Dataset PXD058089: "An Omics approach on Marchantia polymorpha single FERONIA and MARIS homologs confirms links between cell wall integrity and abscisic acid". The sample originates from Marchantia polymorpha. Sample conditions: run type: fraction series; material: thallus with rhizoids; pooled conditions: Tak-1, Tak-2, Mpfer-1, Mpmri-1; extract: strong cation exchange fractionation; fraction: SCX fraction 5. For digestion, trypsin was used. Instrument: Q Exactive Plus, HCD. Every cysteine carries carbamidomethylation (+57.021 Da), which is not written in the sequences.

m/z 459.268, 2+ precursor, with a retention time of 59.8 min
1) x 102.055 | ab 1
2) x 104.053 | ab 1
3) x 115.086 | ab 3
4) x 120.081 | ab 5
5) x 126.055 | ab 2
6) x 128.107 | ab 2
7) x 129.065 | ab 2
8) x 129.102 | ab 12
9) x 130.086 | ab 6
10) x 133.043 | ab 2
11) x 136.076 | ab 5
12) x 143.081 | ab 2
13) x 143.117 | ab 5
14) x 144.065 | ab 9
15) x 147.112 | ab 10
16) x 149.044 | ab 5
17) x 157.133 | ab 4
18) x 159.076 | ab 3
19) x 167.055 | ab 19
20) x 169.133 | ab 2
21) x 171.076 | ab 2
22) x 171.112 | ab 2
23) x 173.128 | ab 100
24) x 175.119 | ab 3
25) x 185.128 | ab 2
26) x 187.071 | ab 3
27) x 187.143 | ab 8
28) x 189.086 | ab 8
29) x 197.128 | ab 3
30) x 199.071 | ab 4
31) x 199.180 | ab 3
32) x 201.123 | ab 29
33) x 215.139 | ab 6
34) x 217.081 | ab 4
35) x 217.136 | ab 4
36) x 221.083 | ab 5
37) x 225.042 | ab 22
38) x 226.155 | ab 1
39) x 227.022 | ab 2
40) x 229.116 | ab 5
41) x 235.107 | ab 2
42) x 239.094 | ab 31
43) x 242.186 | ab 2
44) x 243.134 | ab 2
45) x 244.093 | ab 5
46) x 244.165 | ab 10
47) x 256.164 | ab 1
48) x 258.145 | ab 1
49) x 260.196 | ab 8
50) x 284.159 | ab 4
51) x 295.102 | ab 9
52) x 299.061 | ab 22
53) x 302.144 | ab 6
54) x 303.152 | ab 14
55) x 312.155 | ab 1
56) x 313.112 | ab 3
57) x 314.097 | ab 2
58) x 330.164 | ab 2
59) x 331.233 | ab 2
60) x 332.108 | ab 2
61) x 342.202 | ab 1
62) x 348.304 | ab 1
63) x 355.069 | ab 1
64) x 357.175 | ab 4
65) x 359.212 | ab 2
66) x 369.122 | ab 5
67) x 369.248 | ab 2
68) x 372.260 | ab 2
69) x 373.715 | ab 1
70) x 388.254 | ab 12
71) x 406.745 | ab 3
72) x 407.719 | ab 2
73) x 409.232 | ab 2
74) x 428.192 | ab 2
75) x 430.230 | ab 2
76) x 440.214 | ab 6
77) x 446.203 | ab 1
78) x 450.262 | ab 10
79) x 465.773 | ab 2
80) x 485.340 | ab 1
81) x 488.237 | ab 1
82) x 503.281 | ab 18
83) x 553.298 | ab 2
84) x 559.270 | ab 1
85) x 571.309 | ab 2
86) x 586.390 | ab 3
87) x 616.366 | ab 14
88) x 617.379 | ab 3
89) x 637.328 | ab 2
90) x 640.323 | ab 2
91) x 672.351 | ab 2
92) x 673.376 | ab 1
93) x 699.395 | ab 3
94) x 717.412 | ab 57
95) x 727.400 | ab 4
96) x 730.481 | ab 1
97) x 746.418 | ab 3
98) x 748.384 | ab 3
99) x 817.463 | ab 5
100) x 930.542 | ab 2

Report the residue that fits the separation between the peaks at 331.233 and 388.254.
Here the gap is 57.021, a match for glycine (G) with its residue mass of 57.021.

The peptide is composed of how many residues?
9 residues.

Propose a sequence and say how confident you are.
SLTLDGALK
Confidence in the match: 99%

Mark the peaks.
129.065 = internal-GA, 129.102 = y1-18, 130.086 = y1-17, 147.112 = y1, 157.133 = internal-AL-28, 173.128 = a2, 185.128 = internal-AL, 187.143 = internal-LT-28, 197.128 = internal-LT-18, 201.123 = b2, 215.139 = internal-LT, 229.116 = internal-LD, 242.186 = y2-18, 244.093 = internal-DGA, 260.196 = y2, 284.159 = b3-18, 312.155 = internal-TLD-18, 330.164 = internal-TLD, 331.233 = y3, 357.175 = internal-LDGA, 359.212 = y7(2+), 388.254 = y4, 406.745 = y8-18(2+), 450.262 = precursor-18(2+), 503.281 = y5, 616.366 = y6, 640.323 = b7-18, 699.395 = y7-18, 717.412 = y7

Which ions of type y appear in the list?
y1, y2, y3, y4, y5, y6 and y7.

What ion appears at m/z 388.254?
m/z 388.254 is due to y4, that is, the last 4 residues (GALK), charge 1+.

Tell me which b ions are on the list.
b2.